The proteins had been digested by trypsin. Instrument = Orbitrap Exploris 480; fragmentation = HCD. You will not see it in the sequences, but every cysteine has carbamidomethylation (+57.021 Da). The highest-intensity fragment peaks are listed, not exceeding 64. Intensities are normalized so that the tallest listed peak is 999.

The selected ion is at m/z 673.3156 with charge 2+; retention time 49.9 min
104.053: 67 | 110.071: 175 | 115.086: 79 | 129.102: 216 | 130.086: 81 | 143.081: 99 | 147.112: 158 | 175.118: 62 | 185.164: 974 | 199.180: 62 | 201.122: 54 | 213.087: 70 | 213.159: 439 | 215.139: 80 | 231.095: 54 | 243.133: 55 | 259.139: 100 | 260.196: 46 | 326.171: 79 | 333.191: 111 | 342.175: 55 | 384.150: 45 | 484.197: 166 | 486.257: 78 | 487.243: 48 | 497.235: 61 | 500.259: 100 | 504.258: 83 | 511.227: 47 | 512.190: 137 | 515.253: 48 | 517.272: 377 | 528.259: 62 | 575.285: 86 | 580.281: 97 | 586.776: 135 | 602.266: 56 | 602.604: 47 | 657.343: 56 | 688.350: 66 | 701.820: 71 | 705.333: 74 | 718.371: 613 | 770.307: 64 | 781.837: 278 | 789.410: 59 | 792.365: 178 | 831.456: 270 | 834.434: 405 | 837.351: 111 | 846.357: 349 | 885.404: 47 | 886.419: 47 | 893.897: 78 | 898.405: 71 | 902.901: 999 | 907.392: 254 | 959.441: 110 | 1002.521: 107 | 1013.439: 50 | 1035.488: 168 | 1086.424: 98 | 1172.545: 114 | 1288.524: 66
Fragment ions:
147.112 y(1)
260.196 y(2)
834.434 y(7)
580.281 y(10)(2+)
512.190 b(5)
1086.424 b(10)
129.102 y(1)-18
130.086 y(1)-17
484.197 a(5)
104.053 Imm-M
110.071 Imm-H
Peptide: ADMGHPESFNLK - 90%
Modified residues: none; Monoisotopic mass: 1344.6132 Da; Explained intensity: 17%; Bond coverage: 4 of 11; Neutral mass: 1344.617 Da; Residues whose order the peaks leave open: A1-D2, M3-H5, P6-N10